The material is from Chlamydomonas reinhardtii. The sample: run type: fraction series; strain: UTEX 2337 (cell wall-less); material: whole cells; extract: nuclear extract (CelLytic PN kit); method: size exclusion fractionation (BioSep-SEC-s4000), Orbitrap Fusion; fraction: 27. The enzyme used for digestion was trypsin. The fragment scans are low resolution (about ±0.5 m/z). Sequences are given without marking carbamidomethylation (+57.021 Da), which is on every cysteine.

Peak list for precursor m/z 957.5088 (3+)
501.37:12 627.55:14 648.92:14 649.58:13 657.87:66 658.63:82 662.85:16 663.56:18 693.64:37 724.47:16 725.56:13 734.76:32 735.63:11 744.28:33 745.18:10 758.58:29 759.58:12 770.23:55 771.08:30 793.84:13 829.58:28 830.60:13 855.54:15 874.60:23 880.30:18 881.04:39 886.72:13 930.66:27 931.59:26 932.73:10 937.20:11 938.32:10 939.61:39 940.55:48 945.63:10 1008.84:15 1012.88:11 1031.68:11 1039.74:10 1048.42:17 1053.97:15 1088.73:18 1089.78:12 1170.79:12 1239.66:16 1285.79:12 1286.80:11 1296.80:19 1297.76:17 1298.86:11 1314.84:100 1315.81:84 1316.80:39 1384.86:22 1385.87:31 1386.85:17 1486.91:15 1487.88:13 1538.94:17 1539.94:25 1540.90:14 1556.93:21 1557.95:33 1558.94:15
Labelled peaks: y5 (501.37), y8 (758.58), y9 (829.58), y10 (930.66), y11 (1031.68), y12 (1088.73), y14 (1314.84), y14++ (657.87), y15 (1385.87), y15++ (693.64), y16 (1486.91), y16++ (744.28), y17++ (793.84), y21++ (1008.84), b7 (724.47), b8 (855.54), b12 (1285.79), b13 (1384.86), b15 (1556.93), y14-H2O (1296.80), b10-H2O (1039.74), b14-H2O++ (734.76), b15-H2O (1538.94), b15-H2O++ (770.23), b20-H2O++ (1012.88), y8 isotope (759.58), y9 isotope (830.60), y12 isotope (1089.78), b12 isotope (1286.80), y14-H2O isotope (1297.76), y14 isotope (1315.81), y15 isotope (1386.85), y16 isotope (1487.88)
Proposed sequence: LTPLAEVMTTDLVTAPEGTTADAAGALLK
Match confidence: 90%
PTMs: none; Precursor mass error: +1.8 ppm; Protein match: Inosine-5'-monophosphate dehydrogenase (CHLRE_14g614300v5, A8JAP7); Location: 165-193; Organism: Chlamydomonas reinhardtii; Neutral mass: 2869.505 Da